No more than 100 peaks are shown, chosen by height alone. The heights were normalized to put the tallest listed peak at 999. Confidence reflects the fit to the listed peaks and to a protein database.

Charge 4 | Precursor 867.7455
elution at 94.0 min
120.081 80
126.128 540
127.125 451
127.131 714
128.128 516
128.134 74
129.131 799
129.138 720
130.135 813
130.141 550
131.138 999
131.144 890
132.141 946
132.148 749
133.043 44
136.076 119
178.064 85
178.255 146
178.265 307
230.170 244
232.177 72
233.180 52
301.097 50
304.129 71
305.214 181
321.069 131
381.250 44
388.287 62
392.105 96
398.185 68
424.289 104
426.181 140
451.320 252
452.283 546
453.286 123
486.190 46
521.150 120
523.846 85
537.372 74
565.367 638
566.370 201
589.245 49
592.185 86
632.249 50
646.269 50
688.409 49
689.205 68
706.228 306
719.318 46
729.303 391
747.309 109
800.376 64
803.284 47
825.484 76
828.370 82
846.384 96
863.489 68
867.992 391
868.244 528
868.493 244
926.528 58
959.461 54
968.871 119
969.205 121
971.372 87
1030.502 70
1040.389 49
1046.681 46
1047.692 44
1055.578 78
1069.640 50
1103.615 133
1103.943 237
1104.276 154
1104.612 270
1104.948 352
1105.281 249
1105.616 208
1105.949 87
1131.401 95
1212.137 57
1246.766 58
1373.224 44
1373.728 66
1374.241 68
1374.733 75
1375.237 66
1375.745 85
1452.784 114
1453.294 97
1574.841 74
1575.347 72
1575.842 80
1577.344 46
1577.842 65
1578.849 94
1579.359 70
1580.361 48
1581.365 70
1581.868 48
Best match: (+304.21)-FIPYTEEFSEK(+304.21)LEAEYK(+304.21)K(+304.21)
Match probability: 99%
Other candidates: nothing close
Molecular formula: C138[13C]28H255N25[15N]8O45; Calculated mass: 3466.9382 Da; Backbone bonds with an ion: 9 of 17; Taxon: Mus musculus
Annotated peaks: 120.081 is imm. F, 126.128 is reporter ion, 127.125 is reporter ion, 127.131 is reporter ion, 128.128 is reporter ion, 128.134 is reporter ion, 129.131 is reporter ion, 129.138 is reporter ion, 130.135 is reporter ion, 130.141 is reporter ion, 131.138 is reporter ion, 131.144 is reporter ion, 132.141 is reporter ion, 132.148 is reporter ion, 136.076 is imm. Y, 305.214 is tag ion, 424.289 is a1, 451.320 is y1, 452.283 is b1, 453.286 is b1 13C, 523.846 is y3(2+), 537.372 is a2, 565.367 is b2, 566.370 is b2 13C, 688.409 is y6(2+), 825.484 is b4, 863.489 is parent-NH3(4+), 926.528 is b5, 1046.681 is y3, 1047.692 is y3 13C, 1055.578 is b6, 1246.766 is y5

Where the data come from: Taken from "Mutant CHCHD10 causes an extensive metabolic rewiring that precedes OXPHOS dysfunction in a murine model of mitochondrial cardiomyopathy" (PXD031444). Organism(s): Mus musculus. Recorded for this sample: material: heart. Cleaved with trypsin. MS instrument: Orbitrap Fusion Lumos | fragmentation: HCD.